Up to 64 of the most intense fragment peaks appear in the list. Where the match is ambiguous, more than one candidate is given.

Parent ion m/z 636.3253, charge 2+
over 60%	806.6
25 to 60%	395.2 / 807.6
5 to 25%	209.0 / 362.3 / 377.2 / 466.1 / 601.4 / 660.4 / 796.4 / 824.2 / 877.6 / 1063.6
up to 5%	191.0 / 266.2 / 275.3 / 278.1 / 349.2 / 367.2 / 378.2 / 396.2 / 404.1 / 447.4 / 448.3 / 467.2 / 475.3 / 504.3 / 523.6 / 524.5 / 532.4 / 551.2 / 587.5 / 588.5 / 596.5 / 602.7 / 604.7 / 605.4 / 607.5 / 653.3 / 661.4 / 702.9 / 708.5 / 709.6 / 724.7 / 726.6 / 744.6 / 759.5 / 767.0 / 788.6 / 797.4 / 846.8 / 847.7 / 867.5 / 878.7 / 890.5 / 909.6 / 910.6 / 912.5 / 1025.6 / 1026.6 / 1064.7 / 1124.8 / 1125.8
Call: KHQ(+0.98)AAMEKEAK (confidence 90%)
Elemental formula: C53H90N16O18S; Monoisotopic mass: 1270.6340 Da; Precursor mass error: +1.6 ppm; Matched intensity: 53%; Organism: Homo sapiens; Measured neutral mass: 1270.636 Da
Labelled peaks: 475.3 = y4 | 806.6 = y7 | 877.6 = y8 | 395.2 = b3 | 788.6 = y7-H2O | 377.2 = b3-H2O | 448.3 = b4-H2O | 367.2 = a3 | 396.2 = b3 isotope | 807.6 = y7 isotope | 878.7 = y8 isotope

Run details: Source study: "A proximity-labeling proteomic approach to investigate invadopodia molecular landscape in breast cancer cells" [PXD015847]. Species sampled: Homo sapiens. Recorded for this sample: strain: MDA-MB-231; material: cells; extract: avidin pulldown of biotinylated proteins. Protein cleavage by trypsin. Measurements were performed with LTQ Orbitrap Velos as the instrument. Fragment m/z values are accurate only to about 0.5.